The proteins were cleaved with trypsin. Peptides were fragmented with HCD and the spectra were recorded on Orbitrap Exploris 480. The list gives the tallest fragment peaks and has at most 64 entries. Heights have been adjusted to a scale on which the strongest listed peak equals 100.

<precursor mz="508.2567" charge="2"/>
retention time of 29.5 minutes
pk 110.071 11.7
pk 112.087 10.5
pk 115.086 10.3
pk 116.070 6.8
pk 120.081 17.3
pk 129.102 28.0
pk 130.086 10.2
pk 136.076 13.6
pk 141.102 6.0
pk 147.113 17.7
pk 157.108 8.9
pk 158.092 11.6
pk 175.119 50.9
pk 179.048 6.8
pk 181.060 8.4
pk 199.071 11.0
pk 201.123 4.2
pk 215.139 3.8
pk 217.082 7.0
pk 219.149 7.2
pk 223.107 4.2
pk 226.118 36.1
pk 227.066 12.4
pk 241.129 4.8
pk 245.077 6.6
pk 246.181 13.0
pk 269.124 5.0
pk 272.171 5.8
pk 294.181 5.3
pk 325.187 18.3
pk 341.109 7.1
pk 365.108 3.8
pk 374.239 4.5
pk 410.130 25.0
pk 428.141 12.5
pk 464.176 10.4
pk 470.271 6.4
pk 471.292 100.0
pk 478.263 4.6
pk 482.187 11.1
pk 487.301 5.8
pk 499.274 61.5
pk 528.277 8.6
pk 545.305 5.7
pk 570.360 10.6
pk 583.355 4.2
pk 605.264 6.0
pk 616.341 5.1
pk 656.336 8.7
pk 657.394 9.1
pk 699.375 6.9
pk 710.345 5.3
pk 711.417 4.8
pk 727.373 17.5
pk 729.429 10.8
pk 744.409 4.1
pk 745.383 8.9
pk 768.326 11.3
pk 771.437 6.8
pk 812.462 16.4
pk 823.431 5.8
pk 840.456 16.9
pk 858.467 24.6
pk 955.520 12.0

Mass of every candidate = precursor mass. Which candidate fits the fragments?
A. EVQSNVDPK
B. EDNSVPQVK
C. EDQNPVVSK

B, i.e. EDNSVPQVK. Count the b and y ions that match: 1 for A, 8 for B and 3 for C.

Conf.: secure
Fragment ions: 147.113 y1 | 246.181 y2 | 374.239 y3 | 471.292 y4 | 570.360 y5 | 657.394 y6 | 771.437 y7 | 245.077 b2 | 129.102 y1-H2O | 130.086 y1-NH3 | 227.066 b2-H2O | 341.109 b3-H2O | 428.141 b4-H2O | 217.082 a2 | 325.187 internal VPQ